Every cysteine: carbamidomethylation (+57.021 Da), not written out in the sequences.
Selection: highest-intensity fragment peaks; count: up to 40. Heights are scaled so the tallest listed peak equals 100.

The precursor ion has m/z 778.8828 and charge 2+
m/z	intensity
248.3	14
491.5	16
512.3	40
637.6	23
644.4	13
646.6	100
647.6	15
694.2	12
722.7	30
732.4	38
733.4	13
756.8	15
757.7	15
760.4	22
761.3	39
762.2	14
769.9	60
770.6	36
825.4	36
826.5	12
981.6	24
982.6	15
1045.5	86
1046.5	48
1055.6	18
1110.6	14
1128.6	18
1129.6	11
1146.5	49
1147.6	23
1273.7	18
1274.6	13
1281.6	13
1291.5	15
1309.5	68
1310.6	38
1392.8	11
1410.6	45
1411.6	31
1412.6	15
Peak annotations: y2 (248.3) | y8^2 (491.5) | y4 (512.3) | y10^2 (637.6) | y11^2 (694.2) | y12^2 (722.7) | b6 (732.4) | b6+i (733.4) | p-H2O^2 (769.9) | y7 (825.4) | y7+i (826.5) | y8 (981.6) | y8+i (982.6) | b9 (1045.5) | b9+i (1046.5) | y9 (1110.6) | b10-H2O (1128.6) | b10 (1146.5) | b10+i (1147.6) | y10 (1273.7) | y10+i (1274.6) | a11 (1281.6) | b11-H2O (1291.5) | b11 (1309.5) | b11+i (1310.6) | b12-H2O (1392.8) | b12 (1410.6) | b12+i (1411.6)
Match: [Acetyl]-AGLYERPSETYTK
P(correct): 99%
Modifications: acetylation on the N-terminus
Formula: C69H105N17O24
Explained intensity: 72%
Backbone bonds with an ion: 10 of 12
Protein's organism: Oryza sativa
Precursor neutral mass: 1555.751 Da
Order not fixed by the main ion series: P7-E9

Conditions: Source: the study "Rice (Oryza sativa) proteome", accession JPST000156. Organism: Oryza sativa. The sample: material: undifferentiated cultured cells; extract: tryptic digest. Protein cleavage by trypsin. The mass spectrometer was LTQ Orbitrap. Fragment masses are of low resolution, good to about 0.5 m/z.